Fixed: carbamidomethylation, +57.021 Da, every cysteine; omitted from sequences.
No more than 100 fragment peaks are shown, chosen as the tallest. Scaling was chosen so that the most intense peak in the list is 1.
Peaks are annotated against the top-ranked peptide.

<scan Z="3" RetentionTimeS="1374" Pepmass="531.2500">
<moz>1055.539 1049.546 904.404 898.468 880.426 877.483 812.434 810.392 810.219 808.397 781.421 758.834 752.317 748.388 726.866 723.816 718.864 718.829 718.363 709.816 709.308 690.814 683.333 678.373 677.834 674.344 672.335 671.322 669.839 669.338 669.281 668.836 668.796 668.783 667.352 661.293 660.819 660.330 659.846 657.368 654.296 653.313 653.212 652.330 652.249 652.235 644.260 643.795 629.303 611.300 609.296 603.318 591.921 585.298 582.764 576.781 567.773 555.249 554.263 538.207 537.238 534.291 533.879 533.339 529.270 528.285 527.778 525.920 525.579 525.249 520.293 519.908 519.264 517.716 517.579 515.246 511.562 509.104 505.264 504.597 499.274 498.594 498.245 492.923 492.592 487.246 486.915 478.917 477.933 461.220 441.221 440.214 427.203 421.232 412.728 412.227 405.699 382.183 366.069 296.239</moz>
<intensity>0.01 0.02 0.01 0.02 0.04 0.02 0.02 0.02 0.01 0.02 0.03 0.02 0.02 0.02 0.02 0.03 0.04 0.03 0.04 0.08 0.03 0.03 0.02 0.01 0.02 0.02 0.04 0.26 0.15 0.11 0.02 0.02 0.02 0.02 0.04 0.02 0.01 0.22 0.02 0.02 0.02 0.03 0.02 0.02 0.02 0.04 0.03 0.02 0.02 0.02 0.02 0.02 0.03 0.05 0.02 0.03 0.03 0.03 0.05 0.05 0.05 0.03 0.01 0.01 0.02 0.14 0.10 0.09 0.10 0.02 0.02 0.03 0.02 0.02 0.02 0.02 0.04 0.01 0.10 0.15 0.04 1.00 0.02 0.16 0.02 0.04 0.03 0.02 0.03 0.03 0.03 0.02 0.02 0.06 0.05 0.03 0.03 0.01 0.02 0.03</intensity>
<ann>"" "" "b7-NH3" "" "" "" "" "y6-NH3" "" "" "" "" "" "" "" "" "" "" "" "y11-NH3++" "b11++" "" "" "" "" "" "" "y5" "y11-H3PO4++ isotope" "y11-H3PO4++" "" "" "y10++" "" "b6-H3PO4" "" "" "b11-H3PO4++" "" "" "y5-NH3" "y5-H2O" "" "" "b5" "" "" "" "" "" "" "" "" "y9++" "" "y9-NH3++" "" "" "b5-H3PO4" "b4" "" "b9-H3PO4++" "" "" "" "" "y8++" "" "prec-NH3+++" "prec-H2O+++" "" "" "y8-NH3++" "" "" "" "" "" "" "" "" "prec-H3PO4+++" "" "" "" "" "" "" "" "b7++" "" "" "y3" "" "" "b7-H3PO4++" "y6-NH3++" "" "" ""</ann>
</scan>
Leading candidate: RVS(ph)DNLRPFHDR, confident, 99%
Mods: phosphorylation on S3
Formula: C64H103N24O22P
Monoisotopic mass: 1590.7416 Da
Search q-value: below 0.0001
Protein: Dedicator of cytokinesis protein 2 (DOCK2, Q92608)
Residues: 1590-1601
Species: Homo sapiens
Precursor neutral mass: 1590.728 Da

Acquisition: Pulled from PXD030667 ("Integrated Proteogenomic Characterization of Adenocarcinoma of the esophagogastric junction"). Taxonomy: Homo sapiens. Cleavage enzyme: trypsin. Instrument | autoflex.